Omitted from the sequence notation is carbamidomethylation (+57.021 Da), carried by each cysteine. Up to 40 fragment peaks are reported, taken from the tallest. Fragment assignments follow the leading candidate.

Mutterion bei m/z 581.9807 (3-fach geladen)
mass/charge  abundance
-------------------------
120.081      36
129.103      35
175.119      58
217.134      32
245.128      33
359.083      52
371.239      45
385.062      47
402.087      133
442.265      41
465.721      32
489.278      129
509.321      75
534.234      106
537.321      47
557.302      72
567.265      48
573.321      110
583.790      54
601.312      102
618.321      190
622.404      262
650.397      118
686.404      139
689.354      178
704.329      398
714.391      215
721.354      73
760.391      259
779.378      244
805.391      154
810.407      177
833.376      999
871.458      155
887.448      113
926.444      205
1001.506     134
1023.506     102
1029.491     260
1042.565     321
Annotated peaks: 175.119 [y1], 489.278 [y4], 618.321 [y5], 689.354 [y6], 760.391 [y7], 557.302 [b5], 871.458 [b9]
Candidate peptides:
1. GKLEEATAALAAETVNR, probability 90%
Theoretical neutral mass: 1742.9163 Da; Cleavages seen: 7 of 16; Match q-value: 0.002; Precursor neutral mass: 1742.920 Da; Order not fixed by the main ion series: G1-E5, A6-A9, T14-N16

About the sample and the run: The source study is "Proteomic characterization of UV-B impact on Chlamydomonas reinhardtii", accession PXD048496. Sample origin: Chlamydomonas reinhardtii. Recorded for this sample: material: cells, membrane-enriched pellet; treatment: control (UV-B blocked); time: 16 h; medium: High Salt Medium. The digesting enzyme was trypsin. Instrument = Q Exactive HF.